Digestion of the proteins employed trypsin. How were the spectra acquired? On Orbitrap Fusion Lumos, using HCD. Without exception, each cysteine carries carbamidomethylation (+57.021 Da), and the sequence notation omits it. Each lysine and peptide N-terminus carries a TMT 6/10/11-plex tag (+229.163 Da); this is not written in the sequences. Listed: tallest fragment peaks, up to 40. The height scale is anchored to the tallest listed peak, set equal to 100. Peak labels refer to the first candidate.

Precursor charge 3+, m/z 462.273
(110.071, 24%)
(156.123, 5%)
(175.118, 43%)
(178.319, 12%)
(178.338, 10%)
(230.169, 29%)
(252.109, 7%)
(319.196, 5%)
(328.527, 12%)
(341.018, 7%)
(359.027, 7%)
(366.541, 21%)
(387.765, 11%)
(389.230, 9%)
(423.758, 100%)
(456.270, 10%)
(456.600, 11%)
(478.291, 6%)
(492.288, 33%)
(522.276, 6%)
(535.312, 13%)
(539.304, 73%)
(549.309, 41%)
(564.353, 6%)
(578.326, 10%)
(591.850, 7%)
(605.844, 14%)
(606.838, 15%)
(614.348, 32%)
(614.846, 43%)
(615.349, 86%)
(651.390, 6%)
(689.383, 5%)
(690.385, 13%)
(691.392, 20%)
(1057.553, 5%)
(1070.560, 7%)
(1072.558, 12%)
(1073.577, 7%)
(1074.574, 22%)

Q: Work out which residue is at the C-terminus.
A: R, that is, arginine.

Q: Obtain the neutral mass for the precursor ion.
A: Applying (m/z − 1.00728) × 3 yields 1383.797 Da.

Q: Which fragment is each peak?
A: [(175.12, "y_1"), (539.30, "y_4"), (423.76, "b_4 2+"), (492.29, "b_5 2+"), (549.31, "b_6 2+"), (522.28, "y_4-NH3"), (456.27, "parent-H2O 3+"), (456.60, "parent-NH3 3+"), (252.11, "HN internal"), (110.07, "imm(H)"), (230.17, "tag ion")]

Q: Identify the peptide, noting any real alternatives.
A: GSKDHNIR
Confidence in the match: firm

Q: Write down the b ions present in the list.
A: b4, b5 and b6.